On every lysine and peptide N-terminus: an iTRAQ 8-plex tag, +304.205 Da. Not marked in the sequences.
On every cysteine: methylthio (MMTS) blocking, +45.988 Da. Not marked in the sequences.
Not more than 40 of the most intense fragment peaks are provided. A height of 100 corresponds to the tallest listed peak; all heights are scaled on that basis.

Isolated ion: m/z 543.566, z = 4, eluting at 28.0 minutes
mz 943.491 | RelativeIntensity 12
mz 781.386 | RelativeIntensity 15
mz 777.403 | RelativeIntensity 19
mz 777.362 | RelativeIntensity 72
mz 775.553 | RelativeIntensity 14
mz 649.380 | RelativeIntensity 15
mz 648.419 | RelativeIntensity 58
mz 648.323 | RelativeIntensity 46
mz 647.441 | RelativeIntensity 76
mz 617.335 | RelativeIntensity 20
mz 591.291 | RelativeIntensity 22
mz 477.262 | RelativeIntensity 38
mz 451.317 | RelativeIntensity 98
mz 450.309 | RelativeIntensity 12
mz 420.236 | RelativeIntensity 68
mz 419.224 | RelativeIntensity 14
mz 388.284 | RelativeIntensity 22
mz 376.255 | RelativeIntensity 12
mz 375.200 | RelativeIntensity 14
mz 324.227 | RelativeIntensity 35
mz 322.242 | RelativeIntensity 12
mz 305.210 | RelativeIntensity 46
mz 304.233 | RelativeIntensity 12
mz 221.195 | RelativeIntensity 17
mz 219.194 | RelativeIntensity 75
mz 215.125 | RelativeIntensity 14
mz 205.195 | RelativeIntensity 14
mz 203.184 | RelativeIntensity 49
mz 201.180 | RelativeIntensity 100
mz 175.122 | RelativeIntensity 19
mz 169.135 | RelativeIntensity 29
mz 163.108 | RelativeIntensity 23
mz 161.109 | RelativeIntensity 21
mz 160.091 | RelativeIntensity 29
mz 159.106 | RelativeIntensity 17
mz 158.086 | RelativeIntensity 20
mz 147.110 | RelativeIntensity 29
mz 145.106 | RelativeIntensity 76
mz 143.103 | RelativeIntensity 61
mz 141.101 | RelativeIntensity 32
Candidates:
1. DGNGEVTDKPVK (very high, 99%)
Mods: only the fixed ones
Explained intensity: 40%
Bond coverage: 7 of 11
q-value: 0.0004
Measured neutral mass: 2170.235 Da
Residues whose order the peaks leave open: N3-G4, T7-K9, P10-V11
Peak identities:
intact tag	305.210
y3(2+)	324.227
b1	420.236
y1	451.317
b2	477.262
y3	647.441
b4	648.323
y6(2+)	648.419
int TDK	649.380
b5	777.362

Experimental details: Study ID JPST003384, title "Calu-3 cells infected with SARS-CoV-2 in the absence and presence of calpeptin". Biological source: Homo sapiens. The sample: strain: Calu-3; material: cells. Protein cleavage by trypsin. Instrument of acquisition: TripleTOF 5600.